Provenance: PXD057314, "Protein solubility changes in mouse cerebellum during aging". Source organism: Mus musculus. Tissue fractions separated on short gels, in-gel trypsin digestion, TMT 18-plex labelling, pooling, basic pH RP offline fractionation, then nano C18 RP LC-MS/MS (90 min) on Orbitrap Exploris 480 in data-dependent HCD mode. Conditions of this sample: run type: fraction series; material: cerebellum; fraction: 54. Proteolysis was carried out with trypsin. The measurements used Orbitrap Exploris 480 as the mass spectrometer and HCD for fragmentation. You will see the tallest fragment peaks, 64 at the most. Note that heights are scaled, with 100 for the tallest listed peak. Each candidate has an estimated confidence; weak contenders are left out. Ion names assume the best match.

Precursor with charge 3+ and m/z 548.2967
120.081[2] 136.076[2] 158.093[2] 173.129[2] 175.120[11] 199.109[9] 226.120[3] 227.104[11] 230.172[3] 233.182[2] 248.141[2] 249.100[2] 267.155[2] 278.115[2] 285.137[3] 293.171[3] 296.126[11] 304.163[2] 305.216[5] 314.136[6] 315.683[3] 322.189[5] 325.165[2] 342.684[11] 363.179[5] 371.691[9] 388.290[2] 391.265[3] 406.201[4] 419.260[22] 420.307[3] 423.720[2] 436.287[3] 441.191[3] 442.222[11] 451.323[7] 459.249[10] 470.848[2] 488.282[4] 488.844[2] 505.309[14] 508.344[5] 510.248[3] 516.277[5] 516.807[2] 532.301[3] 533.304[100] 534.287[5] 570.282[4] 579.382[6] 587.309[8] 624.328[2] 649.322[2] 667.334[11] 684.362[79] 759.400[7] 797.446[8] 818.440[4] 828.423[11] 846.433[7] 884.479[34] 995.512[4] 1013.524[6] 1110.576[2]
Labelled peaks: [(120.081, "Imm-F"), (158.093, "y1-17"), (175.120, "y1"), (199.109, "internal PE-28"), (226.120, "internal PQ"), (227.104, "internal PE"), (285.137, "internal HF"), (296.126, "internal PES-18"), (305.216, "tag ion"), (314.136, "internal PES"), (322.189, "y2"), (342.684, "y5^2"), (363.179, "internal PQH"), (391.265, "a1"), (419.260, "b1"), (442.222, "y3-17"), (459.249, "y3"), (505.309, "a2"), (510.248, "internal PQHF"), (516.277, "b2-17"), (533.304, "b2"), (570.282, "y4-17"), (587.309, "y4"), (667.334, "y5-17"), (684.362, "y5"), (759.400, "b4"), (797.446, "y6"), (818.440, "a5"), (828.423, "b5-18"), (846.433, "b5"), (884.479, "y7"), (995.512, "y8-18"), (1013.524, "y8"), (1110.576, "y9")]
Top hit: (tmtpro)-NNPESLPQHFR - secure
Share of listed intensity explained: 83%; Bonds covered: 10 of 10; Species: Mus musculus; Measured neutral mass: 1641.868 Da